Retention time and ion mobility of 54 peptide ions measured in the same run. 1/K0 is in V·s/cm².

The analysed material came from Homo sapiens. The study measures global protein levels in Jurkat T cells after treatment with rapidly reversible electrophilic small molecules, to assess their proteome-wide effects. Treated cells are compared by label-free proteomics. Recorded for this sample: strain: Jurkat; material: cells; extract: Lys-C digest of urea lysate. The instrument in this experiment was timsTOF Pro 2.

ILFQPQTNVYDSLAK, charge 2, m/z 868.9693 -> 1/K0 1.104, RT 38.1 min
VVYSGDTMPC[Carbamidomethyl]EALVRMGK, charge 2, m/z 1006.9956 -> 1/K0 1.225, RT 33.2 min
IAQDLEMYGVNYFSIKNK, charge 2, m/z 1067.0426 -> 1/K0 1.273, RT 37.9 min
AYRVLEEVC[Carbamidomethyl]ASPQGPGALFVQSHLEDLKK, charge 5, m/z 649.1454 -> 1/K0 0.912, RT 37.4 min
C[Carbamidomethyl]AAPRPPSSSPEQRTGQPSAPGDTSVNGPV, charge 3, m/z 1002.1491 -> 1/K0 1.012, RT 23.5 min
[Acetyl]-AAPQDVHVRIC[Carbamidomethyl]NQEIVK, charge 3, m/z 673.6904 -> 1/K0 0.914, RT 28.6 min
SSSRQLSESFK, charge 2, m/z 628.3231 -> 1/K0 0.911, RT 18.5 min
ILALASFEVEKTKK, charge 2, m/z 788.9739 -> 1/K0 1.117, RT 30.1 min
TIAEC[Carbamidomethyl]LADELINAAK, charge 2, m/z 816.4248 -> 1/K0 1.100, RT 47.3 min
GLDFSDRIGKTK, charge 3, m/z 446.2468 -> 1/K0 0.742, RT 23.9 min
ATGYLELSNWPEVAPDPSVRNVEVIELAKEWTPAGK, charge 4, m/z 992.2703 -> 1/K0 1.152, RT 47.3 min
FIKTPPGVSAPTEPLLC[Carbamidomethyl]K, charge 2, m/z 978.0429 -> 1/K0 1.175, RT 32.3 min
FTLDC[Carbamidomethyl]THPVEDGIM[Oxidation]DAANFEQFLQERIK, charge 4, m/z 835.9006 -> 1/K0 1.022, RT 47.7 min
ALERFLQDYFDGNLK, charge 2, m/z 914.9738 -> 1/K0 1.133, RT 41.4 min
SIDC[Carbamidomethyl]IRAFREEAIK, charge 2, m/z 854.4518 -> 1/K0 1.094, RT 27.8 min
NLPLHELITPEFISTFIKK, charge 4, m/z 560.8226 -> 1/K0 0.874, RT 46.1 min
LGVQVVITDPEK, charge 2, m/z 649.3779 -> 1/K0 0.956, RT 31.7 min
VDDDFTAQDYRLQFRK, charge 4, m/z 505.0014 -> 1/K0 0.790, RT 29.3 min
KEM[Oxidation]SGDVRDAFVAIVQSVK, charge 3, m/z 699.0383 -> 1/K0 0.968, RT 39.8 min
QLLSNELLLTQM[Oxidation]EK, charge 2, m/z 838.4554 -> 1/K0 1.077, RT 36.4 min
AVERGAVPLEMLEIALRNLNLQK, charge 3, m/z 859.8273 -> 1/K0 1.058, RT 52.1 min
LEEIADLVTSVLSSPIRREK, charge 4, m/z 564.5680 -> 1/K0 0.818, RT 46.5 min
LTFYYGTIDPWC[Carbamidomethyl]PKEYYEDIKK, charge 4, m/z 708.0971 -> 1/K0 0.913, RT 40.3 min
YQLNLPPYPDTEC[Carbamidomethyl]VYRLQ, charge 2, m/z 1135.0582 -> 1/K0 1.227, RT 40.6 min
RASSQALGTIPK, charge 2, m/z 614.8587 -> 1/K0 0.956, RT 20.0 min
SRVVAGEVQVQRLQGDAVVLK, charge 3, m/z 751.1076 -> 1/K0 0.984, RT 29.2 min
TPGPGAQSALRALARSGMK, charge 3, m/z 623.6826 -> 1/K0 0.912, RT 28.5 min
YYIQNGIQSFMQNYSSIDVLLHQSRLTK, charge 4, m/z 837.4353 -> 1/K0 1.008, RT 47.8 min
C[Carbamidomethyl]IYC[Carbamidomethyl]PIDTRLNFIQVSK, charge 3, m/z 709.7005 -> 1/K0 0.954, RT 38.3 min
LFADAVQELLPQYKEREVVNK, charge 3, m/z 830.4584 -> 1/K0 0.984, RT 38.2 min
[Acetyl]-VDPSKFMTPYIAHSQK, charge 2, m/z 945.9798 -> 1/K0 1.137, RT 29.3 min
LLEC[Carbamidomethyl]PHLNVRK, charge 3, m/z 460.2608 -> 1/K0 0.759, RT 22.6 min
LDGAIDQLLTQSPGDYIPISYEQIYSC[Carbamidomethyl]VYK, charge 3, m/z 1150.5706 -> 1/K0 1.101, RT 52.1 min
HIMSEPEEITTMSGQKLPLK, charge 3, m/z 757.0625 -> 1/K0 1.027, RT 31.0 min
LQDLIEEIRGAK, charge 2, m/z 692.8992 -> 1/K0 1.007, RT 33.3 min
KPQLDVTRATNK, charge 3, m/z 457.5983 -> 1/K0 0.765, RT 16.4 min
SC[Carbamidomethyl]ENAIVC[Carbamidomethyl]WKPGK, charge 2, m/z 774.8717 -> 1/K0 1.032, RT 26.9 min
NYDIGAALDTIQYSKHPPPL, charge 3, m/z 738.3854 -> 1/K0 0.942, RT 40.2 min
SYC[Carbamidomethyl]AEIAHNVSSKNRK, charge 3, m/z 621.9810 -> 1/K0 0.865, RT 17.6 min
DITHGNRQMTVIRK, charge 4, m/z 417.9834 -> 1/K0 0.720, RT 17.8 min
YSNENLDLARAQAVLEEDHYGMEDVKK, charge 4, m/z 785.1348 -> 1/K0 0.963, RT 34.6 min
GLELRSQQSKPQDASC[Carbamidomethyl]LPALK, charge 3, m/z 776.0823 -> 1/K0 0.967, RT 26.7 min
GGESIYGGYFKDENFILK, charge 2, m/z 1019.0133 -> 1/K0 1.235, RT 38.5 min
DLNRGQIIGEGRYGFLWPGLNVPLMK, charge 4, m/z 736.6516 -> 1/K0 0.973, RT 46.7 min
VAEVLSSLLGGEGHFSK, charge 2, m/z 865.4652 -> 1/K0 1.153, RT 38.6 min
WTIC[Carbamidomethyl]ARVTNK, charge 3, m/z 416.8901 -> 1/K0 0.730, RT 24.8 min
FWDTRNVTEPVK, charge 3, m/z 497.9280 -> 1/K0 0.824, RT 27.5 min
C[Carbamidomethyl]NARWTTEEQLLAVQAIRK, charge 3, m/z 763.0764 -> 1/K0 0.976, RT 32.1 min
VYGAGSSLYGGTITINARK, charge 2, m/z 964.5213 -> 1/K0 1.208, RT 29.4 min
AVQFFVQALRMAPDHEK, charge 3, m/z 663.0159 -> 1/K0 0.924, RT 36.9 min
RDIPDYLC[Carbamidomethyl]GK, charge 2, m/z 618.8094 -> 1/K0 0.924, RT 26.0 min
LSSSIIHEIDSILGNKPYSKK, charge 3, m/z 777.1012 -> 1/K0 0.973, RT 39.9 min
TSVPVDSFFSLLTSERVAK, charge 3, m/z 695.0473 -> 1/K0 0.943, RT 46.6 min
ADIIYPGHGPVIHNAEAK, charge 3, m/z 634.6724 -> 1/K0 0.918, RT 24.7 min